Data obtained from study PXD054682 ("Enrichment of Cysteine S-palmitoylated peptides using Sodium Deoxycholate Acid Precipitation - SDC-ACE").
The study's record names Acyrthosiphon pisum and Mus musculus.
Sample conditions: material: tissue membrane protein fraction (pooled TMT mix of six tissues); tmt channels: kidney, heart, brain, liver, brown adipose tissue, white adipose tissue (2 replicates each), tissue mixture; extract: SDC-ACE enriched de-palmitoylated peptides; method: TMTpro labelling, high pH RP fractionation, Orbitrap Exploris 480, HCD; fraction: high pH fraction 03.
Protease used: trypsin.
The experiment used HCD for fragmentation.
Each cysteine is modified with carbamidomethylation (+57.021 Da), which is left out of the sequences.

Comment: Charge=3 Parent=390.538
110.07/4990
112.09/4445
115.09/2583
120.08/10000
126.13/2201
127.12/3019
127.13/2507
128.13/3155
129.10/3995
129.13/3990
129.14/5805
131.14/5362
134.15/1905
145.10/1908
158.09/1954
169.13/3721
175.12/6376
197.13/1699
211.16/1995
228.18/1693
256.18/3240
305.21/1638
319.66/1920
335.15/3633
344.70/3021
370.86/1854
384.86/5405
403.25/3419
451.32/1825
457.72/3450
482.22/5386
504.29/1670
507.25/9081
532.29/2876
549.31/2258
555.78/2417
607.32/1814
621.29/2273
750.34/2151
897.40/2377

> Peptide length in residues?
The peptide is 8 residues long.

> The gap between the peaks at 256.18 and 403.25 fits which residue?
The spacing of 147.07 matches phenylalanine (F), whose residue mass is 147.07.

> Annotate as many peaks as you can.
175.12,y1
335.15,y2
482.22,y3
319.66,y4^2+
457.72,y6^2+
507.25,y7^2+
256.18,b2
403.25,b3
532.29,b4
344.70,b5^2+
158.09,y1-17
621.29,y4-17
750.34,y5-17
897.40,y6-17
120.08,b2-17^2+
228.18,a2
504.29,a4
384.86,precursor-17^3+
112.09,immonium R-17

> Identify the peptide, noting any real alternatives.
RVFERFCR
Assignment confidence: 0.99

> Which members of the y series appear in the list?
y1, y2, y3, y4, y6 and y7.